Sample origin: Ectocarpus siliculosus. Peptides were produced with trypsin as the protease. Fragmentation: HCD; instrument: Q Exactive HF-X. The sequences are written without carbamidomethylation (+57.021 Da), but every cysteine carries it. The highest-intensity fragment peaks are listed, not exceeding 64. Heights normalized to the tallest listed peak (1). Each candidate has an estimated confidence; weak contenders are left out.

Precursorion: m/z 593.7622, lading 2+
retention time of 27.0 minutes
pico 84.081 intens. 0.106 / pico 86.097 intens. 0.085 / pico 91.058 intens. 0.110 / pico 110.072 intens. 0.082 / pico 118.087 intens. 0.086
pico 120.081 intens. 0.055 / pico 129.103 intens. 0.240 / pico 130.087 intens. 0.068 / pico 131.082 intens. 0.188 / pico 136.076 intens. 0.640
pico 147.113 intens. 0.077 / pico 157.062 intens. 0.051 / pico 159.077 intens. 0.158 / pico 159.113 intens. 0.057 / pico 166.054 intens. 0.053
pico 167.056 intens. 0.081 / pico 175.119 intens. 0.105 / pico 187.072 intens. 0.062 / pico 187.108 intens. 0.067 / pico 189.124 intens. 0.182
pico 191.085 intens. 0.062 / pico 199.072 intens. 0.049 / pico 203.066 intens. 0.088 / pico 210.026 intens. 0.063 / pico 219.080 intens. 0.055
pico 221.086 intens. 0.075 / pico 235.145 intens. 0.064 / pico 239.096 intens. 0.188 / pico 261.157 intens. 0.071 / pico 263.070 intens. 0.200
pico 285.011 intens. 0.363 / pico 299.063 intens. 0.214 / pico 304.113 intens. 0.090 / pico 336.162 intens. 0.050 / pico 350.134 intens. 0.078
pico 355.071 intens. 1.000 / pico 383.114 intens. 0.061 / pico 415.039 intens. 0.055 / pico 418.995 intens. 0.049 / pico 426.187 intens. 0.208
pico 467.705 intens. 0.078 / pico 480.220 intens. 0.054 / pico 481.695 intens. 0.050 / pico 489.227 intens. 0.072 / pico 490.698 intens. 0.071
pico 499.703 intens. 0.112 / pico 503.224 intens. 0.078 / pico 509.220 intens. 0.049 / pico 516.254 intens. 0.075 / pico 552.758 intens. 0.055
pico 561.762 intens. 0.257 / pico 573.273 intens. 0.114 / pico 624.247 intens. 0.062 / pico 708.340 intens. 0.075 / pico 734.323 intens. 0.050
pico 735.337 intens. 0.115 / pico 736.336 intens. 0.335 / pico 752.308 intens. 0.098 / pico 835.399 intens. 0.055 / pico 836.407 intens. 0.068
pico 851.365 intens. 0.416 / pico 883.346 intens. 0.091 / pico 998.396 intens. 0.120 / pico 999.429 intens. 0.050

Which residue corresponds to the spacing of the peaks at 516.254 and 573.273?
The gap amounts to 57.019; the matching residue is glycine (G) at residue mass 57.021.

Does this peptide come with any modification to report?
Yes, record oxidation on M10.

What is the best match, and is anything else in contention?
GRGGSTGYDM[Oxidation]AV, probability 99%

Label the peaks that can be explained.
118.087,y1
136.076,Y immonium
189.124,y2
336.162,y3
426.187,b9 2+
490.698,b10-H2O 2+
499.703,b10 2+
516.254,b6
561.762,p-CH4SO 2+
573.273,b7
708.340,a8
736.336,b8
851.365,b9
998.396,b10

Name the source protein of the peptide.
Manganese stabilising protein (PsbO, D8LG03), residues 237 to 248.

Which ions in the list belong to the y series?
y1, y2 and y3.

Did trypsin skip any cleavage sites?
Yes; the enzyme missed 1, after R2.